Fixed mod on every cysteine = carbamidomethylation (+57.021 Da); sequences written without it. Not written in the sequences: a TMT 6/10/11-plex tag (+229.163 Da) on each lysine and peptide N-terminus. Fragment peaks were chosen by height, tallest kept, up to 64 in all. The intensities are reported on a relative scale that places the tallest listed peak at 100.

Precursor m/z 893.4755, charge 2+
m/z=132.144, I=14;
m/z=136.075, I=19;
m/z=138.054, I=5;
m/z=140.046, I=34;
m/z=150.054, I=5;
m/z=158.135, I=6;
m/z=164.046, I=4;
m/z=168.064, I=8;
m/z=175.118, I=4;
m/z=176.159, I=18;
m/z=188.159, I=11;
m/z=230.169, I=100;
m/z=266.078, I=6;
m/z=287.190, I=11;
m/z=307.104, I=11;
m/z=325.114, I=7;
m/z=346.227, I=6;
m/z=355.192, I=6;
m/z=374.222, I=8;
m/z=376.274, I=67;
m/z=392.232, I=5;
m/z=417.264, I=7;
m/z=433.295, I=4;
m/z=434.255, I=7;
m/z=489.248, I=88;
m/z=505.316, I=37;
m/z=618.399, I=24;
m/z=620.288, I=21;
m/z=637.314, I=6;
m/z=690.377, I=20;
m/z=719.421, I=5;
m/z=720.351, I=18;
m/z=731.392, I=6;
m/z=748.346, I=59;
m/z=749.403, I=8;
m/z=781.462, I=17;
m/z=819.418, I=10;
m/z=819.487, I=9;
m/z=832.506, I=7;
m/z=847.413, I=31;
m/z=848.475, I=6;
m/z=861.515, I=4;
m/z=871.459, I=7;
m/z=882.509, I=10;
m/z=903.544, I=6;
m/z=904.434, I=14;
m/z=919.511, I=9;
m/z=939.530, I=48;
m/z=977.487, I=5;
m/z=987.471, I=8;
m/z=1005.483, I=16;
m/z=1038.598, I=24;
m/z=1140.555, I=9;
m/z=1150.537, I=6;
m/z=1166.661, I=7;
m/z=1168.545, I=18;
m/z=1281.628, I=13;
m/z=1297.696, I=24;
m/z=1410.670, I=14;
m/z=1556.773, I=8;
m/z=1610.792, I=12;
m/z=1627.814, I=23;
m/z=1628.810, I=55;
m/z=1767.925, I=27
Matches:
#1 GSDMQVGTYIEK (0.99)
Modifications: only the fixed ones
Elemental formula: C72[13C]8H130N16[15N]2O25S
Calculated monoisotopic mass: 1784.9384 Da
Mass error: -1.1 ppm
Matched intensity: 66%
Bonds covered: 11 of 11
Source protein: NADH-ubiquinone oxidoreductase 75 kDa subunit, mitochondrial (NEMVEDRAFT_v1g226219, A7RI03)
Protein positions: 209-220
Neutral mass: 1784.936 Da
Residues whose order the peaks leave open: none
Fragment matches: 136.075 -> immonium Y | 230.169 -> cleaved tag | 287.190 -> b1+ | 346.227 -> a2+ | 374.222 -> b2+ | 376.274 -> y1+ | 489.248 -> b3+ | 505.316 -> y2+ | 618.399 -> y3+ | 620.288 -> b4+ | 720.351 -> a5+ | 748.346 -> b5+ | 781.462 -> y4+ | 819.418 -> a6+ | 847.413 -> b6+ | 882.509 -> y5+ | 904.434 -> b7+ | 939.530 -> y6+ | 977.487 -> a8+ | 987.471 -> b8-H2O+ | 1005.483 -> b8+ | 1038.598 -> y7+ | 1140.555 -> a9+ | 1150.537 -> b9-H2O+ | 1166.661 -> y8+ | 1168.545 -> b9+ | 1281.628 -> b10+ | 1297.696 -> y9+ | 1410.670 -> b11+

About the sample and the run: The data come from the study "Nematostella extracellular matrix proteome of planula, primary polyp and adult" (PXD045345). Sample origin: Nematostella vectensis. The study defines the extracellular matrix proteome (matrisome) of the sea anemone Nematostella vectensis and how it changes across life stages. Decellularized mesoglea from planula larvae (3 dpf), primary polyps (10 dpf) and adults was analysed in biological triplicates by TMT9plex quantitative proteomics with high pH fractionation. Experimental condition: material: decellularized mesoglea (extracellular matrix). Protein digestion was performed with trypsin. Data were collected on Q Exactive.